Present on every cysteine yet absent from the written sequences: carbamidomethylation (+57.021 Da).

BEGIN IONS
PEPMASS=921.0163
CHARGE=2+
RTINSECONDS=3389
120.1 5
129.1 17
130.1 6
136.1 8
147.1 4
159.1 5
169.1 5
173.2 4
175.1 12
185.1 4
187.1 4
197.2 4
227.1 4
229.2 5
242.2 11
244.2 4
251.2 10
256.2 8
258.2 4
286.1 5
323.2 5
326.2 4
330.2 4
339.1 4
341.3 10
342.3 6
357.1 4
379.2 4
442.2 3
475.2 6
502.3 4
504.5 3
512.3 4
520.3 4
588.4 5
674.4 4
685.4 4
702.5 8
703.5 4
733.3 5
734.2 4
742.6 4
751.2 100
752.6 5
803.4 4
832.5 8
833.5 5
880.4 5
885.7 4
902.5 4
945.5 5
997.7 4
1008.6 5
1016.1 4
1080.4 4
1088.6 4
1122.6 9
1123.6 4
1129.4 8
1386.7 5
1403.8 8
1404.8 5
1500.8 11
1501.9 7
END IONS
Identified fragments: 175.1 y1; 504.5 y4; 733.3 y6; 880.4 y7; 1008.6 y8; 1122.6 y9; 1403.8 y12; 1500.8 y13; 751.2 y13 2+; 242.2 b2; 341.3 b3; 1386.7 y12-NH3; 323.2 b3-H2O; 588.4 b6-H2O; 702.5 b7-NH3; 120.1 immonium F; 703.5 b7-NH3 isotope; 1123.6 y9 isotope; 1404.8 y12 isotope; 1501.9 y13 isotope
Potential peptides:
1. LKVPPAINQFTQTLDR (0.99)
Modified residues: none; Elemental formula: C83H137N23O24; Monoisotopic mass: 1840.0207 Da; Mass error: -1.4 ppm; Share of listed intensity explained: 50%; Source protein: 60S ribosomal protein L7a (A0A913YCB9); Taxon: Exaiptasia diaphana; Order not shown by the fragments: L1-K2, P5-I7, T11-Q12, T13-D15

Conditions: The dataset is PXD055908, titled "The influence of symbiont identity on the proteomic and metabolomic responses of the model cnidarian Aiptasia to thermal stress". The biological source of the sample is Exaiptasia diaphana. Recorded for this sample: material: host tissue fraction (symbionts removed). Digestion enzyme: trypsin. The instrument was Orbitrap Fusion Lumos, and the fragmentation method was HCD. The fragment scans are low resolution (about ±0.5 m/z).